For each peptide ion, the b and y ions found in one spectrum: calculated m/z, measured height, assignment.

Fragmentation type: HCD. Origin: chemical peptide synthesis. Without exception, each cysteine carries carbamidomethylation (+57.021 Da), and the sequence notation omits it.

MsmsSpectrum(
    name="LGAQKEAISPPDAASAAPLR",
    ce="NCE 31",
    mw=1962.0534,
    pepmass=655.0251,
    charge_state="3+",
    mz_array=[171.113, 175.119, 242.150, 349.695, 370.208, 385.256, 449.753, 456.293, 484.762, 498.280, 527.330, 533.288, 576.804, 604.320, 614.362, 627.346, 639.838, 685.399, 698.383, 756.436, 797.433, 811.467, 871.463, 898.499, 925.492, 968.516, 995.552, 1065.569, 1152.601],
    intensity_array=[50, 60, 42, 12, 44, 78, 31, 110, 115, 121, 141, 1000, 42, 31, 338, 43, 15, 188, 119, 130, 16, 127, 122, 298, 22, 390, 21, 71, 30],
    ann=["b2", "y1", "b3", "b7(2+)", "b4", "y3", "b9(2+)", "y4", "y10(2+)", "b10(2+)", "y5", "y11(2+)", "y12(2+)", "b12(2+)", "y6", "b6", "b13(2+)", "y7", "b7", "y8", "y16(2+)", "b8", "y9", "b9", "y19(2+)", "y10", "b10", "y11", "y12"]
)

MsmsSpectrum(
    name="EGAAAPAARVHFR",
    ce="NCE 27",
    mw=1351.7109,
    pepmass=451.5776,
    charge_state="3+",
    mz_array=[175.119, 187.071, 258.108, 322.187, 329.146, 357.712, 393.230, 428.749, 459.246, 477.275, 512.794, 548.312, 558.315, 583.831, 612.341],
    intensity_array=[23, 19, 11, 4, 4, 2, 9, 38, 4, 1000, 350, 249, 5, 88, 66],
    ann=["y1", "b2", "b3", "y2", "b4", "y5(2+)", "y6(2+)", "y7(2+)", "y3", "y8(2+)", "y9(2+)", "y10(2+)", "y4", "y11(2+)", "y12(2+)"]
)

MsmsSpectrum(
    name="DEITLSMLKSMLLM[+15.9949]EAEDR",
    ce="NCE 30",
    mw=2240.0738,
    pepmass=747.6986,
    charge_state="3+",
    mz_array=[175.119, 245.077, 290.146, 358.161, 419.188, 459.209, 490.226, 619.268, 669.823, 726.365, 766.304, 791.885, 835.402, 879.388, 891.944, 942.467, 992.472, 999.009, 1118.576, 1123.512, 1210.544, 1249.617, 1338.639],
    intensity_array=[198, 1000, 149, 214, 59, 205, 250, 354, 227, 207, 326, 150, 756, 324, 363, 935, 173, 146, 79, 78, 326, 45, 169],
    ann=["y1", "b2", "y2", "b3", "y3", "b4", "y4", "y5", "y11(2+)", "y12(2+)", "y6", "y13(2+)", "y14(2+)", "y7", "y15(2+)", "y16(2+)", "y8", "y17(2+)", "b10", "y9", "y10", "b11", "y11"]
)

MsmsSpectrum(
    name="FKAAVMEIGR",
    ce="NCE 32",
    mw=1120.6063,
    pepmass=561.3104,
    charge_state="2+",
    mz_array=[175.119, 232.140, 276.171, 345.224, 347.208, 418.245, 474.267, 487.776, 517.313, 605.308, 648.354, 704.376, 775.413, 777.396, 846.450, 890.480, 974.545],
    intensity_array=[48, 23, 201, 62, 91, 34, 46, 177, 30, 225, 6, 199, 323, 6, 1000, 5, 23],
    ann=["y1", "y2", "b2", "y3", "b3", "b4", "y4", "y9(2+)", "b5", "y5", "b6", "y6", "y7", "b7", "y8", "b8", "y9"]
)

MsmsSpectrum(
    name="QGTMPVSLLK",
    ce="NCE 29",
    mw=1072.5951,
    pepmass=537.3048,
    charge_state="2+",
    mz_array=[147.113, 186.087, 260.197, 287.135, 328.721, 373.281, 394.241, 418.175, 460.313, 559.381, 656.434, 787.475, 888.522, 927.497, 945.544],
    intensity_array=[131, 58, 82, 57, 224, 32, 30, 5, 136, 52, 1000, 106, 90, 17, 94],
    ann=["y1", "b2", "y2", "b3", "y6(2+)", "y3", "y7(2+)", "b4", "y4", "y5", "y6", "y7", "y8", "b9", "y9"]
)

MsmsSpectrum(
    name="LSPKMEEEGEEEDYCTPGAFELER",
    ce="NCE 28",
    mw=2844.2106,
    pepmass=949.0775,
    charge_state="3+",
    mz_array=[175.119, 201.123, 304.162, 417.246, 459.738, 510.261, 546.288, 557.312, 630.277, 686.354, 693.357, 752.311, 764.394, 815.397, 821.415, 918.468, 944.439, 1001.461, 1019.516, 1130.503, 1179.546, 1259.546, 1342.610, 1503.616, 1666.679],
    intensity_array=[69, 57, 27, 62, 229, 54, 50, 25, 29, 34, 93, 52, 55, 32, 148, 1000, 25, 32, 283, 48, 214, 25, 55, 49, 23],
    ann=["y1", "b2", "y2", "y3", "y8(2+)", "y9(2+)", "y4", "b5", "b11(2+)", "b6", "y5", "b13(2+)", "y6", "b7", "y7", "y8", "b8", "b9", "y9", "b10", "y10", "b11", "y11", "b13", "b14"]
)

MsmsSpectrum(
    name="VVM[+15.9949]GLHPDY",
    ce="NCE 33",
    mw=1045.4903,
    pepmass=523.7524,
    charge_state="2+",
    mz_array=[182.081, 199.144, 297.108, 346.180, 394.161, 403.201, 424.684, 474.218, 516.285, 531.220, 644.304, 653.344, 701.325, 848.361, 865.424, 947.429],
    intensity_array=[237, 519, 77, 116, 554, 39, 56, 191, 25, 236, 36, 48, 458, 1000, 37, 204],
    ann=["y1", "b2", "y2", "b3", "y3", "b4", "y7(2+)", "y8(2+)", "b5", "y4", "y5", "b6", "y6", "y7", "b8", "y8"]
)

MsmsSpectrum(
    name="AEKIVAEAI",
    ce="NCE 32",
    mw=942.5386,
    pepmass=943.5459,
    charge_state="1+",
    mz_array=[201.087, 329.182, 442.266, 541.334, 612.372, 741.414, 743.466, 812.451],
    intensity_array=[110, 330, 1000, 672, 392, 288, 63, 245],
    ann=["b2", "b3", "b4", "b5", "b6", "b7", "y7", "b8"]
)

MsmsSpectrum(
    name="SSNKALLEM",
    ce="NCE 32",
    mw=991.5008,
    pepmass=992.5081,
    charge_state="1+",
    mz_array=[289.114, 417.209, 488.246, 601.330, 704.401, 714.414, 843.457],
    intensity_array=[89, 323, 1000, 774, 68, 326, 160],
    ann=["b3", "b4", "b5", "b6", "y6", "b7", "b8"]
)

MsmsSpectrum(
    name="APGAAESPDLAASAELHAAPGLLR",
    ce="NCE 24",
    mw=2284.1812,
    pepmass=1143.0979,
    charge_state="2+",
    mz_array=[175.119, 497.235, 555.361, 584.267, 626.398, 697.436, 796.347, 834.494, 851.468, 894.984, 947.578, 959.505, 980.468, 995.024, 1059.053, 1076.621, 1107.579, 1147.658, 1234.690, 1305.727, 1338.617, 1376.765, 1451.701, 1489.849, 1659.797, 1701.928, 1730.834, 1918.003, 1989.040],
    intensity_array=[135, 171, 908, 444, 280, 257, 170, 258, 274, 393, 223, 155, 312, 203, 1000, 145, 143, 224, 171, 399, 141, 225, 179, 132, 220, 475, 452, 194, 137],
    ann=["y1", "b6", "y5", "b7", "y6", "y7", "b9", "y8", "y17(2+)", "y18(2+)", "y9", "y19(2+)", "b11", "y20(2+)", "y22(2+)", "y10", "y23(2+)", "y11", "y12", "y13", "b15", "y14", "b16", "y15", "b18", "y17", "b19", "y19", "y20"]
)

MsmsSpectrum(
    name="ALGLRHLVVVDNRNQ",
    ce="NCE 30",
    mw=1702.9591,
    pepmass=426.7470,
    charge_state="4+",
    mz_array=[147.076, 185.128, 242.150, 254.498, 261.119, 287.520, 324.701, 381.243, 417.220, 430.777, 480.311, 481.956, 511.335, 519.971, 529.845, 531.263, 587.359, 646.290, 648.394, 745.359, 761.478, 844.427, 860.547, 959.615],
    intensity_array=[95, 95, 25, 6, 47, 9, 135, 789, 109, 1000, 474, 50, 40, 45, 30, 173, 59, 126, 382, 21, 186, 13, 132, 29],
    ann=["y1", "b2", "b3", "b7(3+)", "y2", "b8(3+)", "b6(2+)", "b7(2+)", "y3", "b8(2+)", "b9(2+)", "b13(3+)", "b5", "b14(3+)", "b10(2+)", "y4", "b11(2+)", "y5", "b6", "y6", "b7", "y7", "b8", "b9"]
)

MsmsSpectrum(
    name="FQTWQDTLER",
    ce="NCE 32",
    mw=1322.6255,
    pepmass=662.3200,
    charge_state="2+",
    mz_array=[175.119, 276.134, 304.162, 377.182, 417.246, 518.293, 633.320, 761.379, 947.458, 1048.506, 1176.564],
    intensity_array=[163, 417, 56, 104, 44, 192, 247, 387, 386, 1000, 16],
    ann=["y1", "b2", "y2", "b3", "y3", "y4", "y5", "y6", "y7", "y8", "y9"]
)

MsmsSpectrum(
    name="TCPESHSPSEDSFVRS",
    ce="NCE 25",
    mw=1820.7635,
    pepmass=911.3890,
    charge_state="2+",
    mz_array=[262.086, 488.181, 575.213, 595.320, 667.802, 710.347, 712.272, 780.850, 799.304, 858.868, 860.865, 1023.474, 1110.506, 1227.458, 1247.565, 1334.597, 1560.693],
    intensity_array=[109, 31, 19, 119, 20, 26, 105, 1000, 227, 81, 72, 245, 253, 78, 33, 64, 85],
    ann=["b2", "b4", "b5", "y5", "y12(2+)", "y6", "b6", "y14(2+)", "b7", "b15(2+)", "y15(2+)", "y9", "y10", "b11", "y11", "y12", "y14"]
)

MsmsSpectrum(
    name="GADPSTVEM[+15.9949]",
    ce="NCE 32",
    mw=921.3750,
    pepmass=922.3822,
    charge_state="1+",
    mz_array=[129.066, 166.053, 244.093, 295.096, 341.146, 394.164, 428.178, 495.212, 529.225, 628.294, 679.297],
    intensity_array=[74, 921, 379, 1000, 225, 367, 176, 329, 465, 900, 936],
    ann=["b2", "y1", "b3", "y2", "b4", "y3", "b5", "y4", "b6", "b7", "y6"]
)